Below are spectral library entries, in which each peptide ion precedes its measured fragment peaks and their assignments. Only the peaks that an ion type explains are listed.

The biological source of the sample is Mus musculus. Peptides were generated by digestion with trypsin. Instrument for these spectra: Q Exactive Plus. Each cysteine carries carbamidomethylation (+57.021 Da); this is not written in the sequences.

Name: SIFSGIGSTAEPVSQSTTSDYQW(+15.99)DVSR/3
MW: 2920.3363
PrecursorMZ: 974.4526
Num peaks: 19
245.13 12 y2-17
262.15 49 y2
292.13 13 YQ internal
330.66 24 y5-18^2
361.22 28 y3
476.24 14 y4
660.31 100 y5-18
678.32 20 y5
806.37 13 y6
969.45 74 y7
1050.52 18 b11
1084.47 48 y8
1171.50 58 y9
1272.54 86 y10
1373.61 24 y11
1460.62 58 y12
1675.71 16 y14
1676.72 24 y14 isotope
1871.85 24 y16
Estimated confidence: fairly confident